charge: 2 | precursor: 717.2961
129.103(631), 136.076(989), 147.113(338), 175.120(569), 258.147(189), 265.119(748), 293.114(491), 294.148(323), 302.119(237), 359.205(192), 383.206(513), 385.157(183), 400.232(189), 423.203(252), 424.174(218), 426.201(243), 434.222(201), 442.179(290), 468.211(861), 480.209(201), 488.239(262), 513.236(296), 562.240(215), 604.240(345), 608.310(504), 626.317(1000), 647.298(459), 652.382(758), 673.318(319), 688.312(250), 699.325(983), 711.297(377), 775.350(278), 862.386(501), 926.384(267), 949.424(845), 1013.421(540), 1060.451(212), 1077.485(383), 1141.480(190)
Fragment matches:
| m/z | ion |
|---|---|
| 136.076 | Y immonium |
| 175.120 | y1 |
| 265.119 | a2 |
| 293.114 | b2 |
| 359.205 | y3-CH4SO |
| 423.203 | y3 |
| 562.240 | y9-H2O^2+ |
| 647.298 | y5-CH4SO |
| 711.297 | y5 |
| 862.386 | y7-CH4SO |
| 926.384 | y7 |
| 949.424 | y8-CH4SO |
| 1013.421 | y8 |
| 1077.485 | y9-CH4SO |
| 1141.480 | y9 |
Best hit: YEQSSQC(+57.02)QTM(+15.99)R 99%
Mass error: +4.6 ppm
Matched intensity: 42%
Backbone bonds with an ion: 6 of 10
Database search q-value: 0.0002
Observed mass: 1432.578 Da
Order not fixed by the main ion series: Y1-E2, S5-Q6, C7-Q8, T9-M10

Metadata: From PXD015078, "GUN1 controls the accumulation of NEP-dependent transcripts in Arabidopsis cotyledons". The sample was taken from Arabidopsis thaliana. Conditions of this sample: strain: Col-0; genotype: wild type; material: seedlings (cotyledons); treatment: none (no lincomycin); time: 6 days after sowing; extract: soluble protein fraction. The proteins had been digested by trypsin. The experiment used Q Exactive as its mass spectrometer.